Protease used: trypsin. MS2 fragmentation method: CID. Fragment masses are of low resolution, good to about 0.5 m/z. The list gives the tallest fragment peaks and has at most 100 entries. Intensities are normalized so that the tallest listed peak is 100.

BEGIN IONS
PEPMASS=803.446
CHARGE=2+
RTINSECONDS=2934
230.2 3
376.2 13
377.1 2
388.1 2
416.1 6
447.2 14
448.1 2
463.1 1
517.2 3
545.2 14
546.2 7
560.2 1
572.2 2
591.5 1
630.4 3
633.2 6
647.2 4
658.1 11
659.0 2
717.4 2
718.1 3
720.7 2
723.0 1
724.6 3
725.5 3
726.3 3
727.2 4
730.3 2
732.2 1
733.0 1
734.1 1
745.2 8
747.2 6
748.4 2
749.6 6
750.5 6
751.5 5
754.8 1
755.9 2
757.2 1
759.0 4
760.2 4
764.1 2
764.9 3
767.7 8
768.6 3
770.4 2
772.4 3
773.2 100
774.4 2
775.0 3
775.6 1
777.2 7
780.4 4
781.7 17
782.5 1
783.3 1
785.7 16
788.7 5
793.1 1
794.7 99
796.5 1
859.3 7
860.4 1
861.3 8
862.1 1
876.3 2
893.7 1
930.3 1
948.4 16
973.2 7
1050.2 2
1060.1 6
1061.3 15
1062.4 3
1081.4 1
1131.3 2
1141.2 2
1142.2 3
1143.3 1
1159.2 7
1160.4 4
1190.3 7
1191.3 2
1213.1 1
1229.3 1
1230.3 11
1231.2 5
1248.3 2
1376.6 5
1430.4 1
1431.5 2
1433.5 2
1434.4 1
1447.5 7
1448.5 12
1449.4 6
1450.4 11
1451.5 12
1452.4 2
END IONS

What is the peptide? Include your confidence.
  (tmt)-GEELSNNSVAK(tmt) | 0.99

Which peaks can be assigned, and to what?
376.2 y1; 377.1 y1 13C; 416.1 b2; 447.2 y2; 448.1 y2 13C; 517.2 a3; 545.2 b3; 633.2 y4; 658.1 b4; 659.0 b4 13C; 727.2 b5-H2O; 745.2 b5; 747.2 y5; 748.4 y5 13C; 794.7 p-H2O^2; 859.3 b6; 860.4 b6 13C; 861.3 y6; 862.1 y6 13C; 948.4 y7; 973.2 b7; 1061.3 y8; 1062.4 y8 13C; 1142.2 b9-NH3; 1143.3 b9-NH3 13C; 1159.2 b9; 1160.4 b9 13C; 1230.3 b10; 1231.2 b10 13C

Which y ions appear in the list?
y1, y2, y4, y5, y6, y7 and y8.

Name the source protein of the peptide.
G protein-coupled receptor associated sorting protein 3 (Gprasp3, Q6PB60), residues 126 to 136.

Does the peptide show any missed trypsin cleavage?
No missed cleavages.